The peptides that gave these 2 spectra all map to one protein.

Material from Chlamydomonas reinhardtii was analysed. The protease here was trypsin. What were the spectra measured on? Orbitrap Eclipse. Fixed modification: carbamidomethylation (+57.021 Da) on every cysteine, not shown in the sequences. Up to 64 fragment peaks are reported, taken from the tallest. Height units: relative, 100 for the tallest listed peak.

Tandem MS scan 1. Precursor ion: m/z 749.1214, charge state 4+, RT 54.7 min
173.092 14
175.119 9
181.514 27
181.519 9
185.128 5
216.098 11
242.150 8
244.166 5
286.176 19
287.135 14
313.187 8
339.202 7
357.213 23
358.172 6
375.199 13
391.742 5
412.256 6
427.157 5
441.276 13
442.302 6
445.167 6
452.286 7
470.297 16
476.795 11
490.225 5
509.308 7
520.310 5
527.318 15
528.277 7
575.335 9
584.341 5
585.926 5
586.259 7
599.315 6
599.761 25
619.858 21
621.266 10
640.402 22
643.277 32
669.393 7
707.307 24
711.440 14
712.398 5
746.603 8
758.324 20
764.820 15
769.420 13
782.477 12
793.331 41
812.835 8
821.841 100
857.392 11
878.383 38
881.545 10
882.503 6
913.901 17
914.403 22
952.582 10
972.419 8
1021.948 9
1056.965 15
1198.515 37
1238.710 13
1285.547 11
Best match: TALALGIAAVASQALGGDGASPEDVHMDAER, 99%
Assigned peaks: 173.092 b2, 175.119 y1, 185.128 internal AL, 216.098 internal SQ, 242.150 internal ALG, 286.176 b3, 287.135 y2-17, 313.187 internal QAL, 339.202 b4-18, 357.213 b4, 358.172 y3-17, 375.199 y3, 442.302 a5, 452.286 b5-18, 470.297 b5, 490.225 y4, 509.308 b6-18, 527.318 b6, 585.926 y17^3, 586.259 y17^3 iso1, 599.761 y10^2, 621.266 y5, 640.402 b7, 643.277 y11^2, 707.307 y13^2, 711.440 b8, 758.324 y6, 764.820 y14^2, 782.477 b9, 793.331 y15^2, 812.835 y16-18^2, 821.841 y16^2, 857.392 y7, 878.383 y17^2, 881.545 b10, 913.901 y18^2, 914.403 y18^2 iso1, 952.582 b11, 972.419 y8, 1056.965 y21^2, 1198.515 y10, 1238.710 b14, 1285.547 y11

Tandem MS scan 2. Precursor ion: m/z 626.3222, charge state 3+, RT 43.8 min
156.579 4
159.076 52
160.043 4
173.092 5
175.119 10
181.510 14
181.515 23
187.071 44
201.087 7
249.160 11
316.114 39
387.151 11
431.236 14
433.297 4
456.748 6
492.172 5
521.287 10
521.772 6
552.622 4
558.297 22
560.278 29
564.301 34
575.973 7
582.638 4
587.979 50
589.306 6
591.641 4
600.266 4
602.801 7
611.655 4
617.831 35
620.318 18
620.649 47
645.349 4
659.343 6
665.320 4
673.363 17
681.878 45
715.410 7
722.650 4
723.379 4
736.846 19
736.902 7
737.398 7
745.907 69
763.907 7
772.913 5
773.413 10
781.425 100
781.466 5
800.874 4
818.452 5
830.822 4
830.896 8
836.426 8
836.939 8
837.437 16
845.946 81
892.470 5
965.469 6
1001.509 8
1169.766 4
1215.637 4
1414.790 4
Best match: DAEAQKLREYIEQQR, 99%
Assigned peaks: 159.076 a2, 173.092 internal AE-28, 175.119 y1, 187.071 b2, 201.087 internal AE, 316.114 b3, 387.151 b4, 431.236 y3, 456.748 b8^2, 521.287 y12^3, 560.278 y4, 564.301 y13^3, 587.979 y14^3, 602.801 b10^2, 617.831 y9^2, 620.318 prec-18^3, 620.649 prec-17^3, 659.343 b11^2, 673.363 y5, 681.878 y10^2, 736.902 y11-18^2, 737.398 y11-17^2, 745.907 y11^2, 772.913 y12-17^2, 781.425 y12^2, 836.426 y6, 836.939 y13-18^2, 837.437 y13-17^2, 845.946 y13^2, 965.469 y7

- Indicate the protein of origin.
  Uncharacterized protein (CHLRE_09g387912v5, A0A2K3DDV8).

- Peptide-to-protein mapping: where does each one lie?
  DAEAQKLREYIEQQR (133-147), TALALGIAAVASQALGGDGASPEDVHMDAER (222-252).

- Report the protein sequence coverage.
  46 of 1492 residues (3%).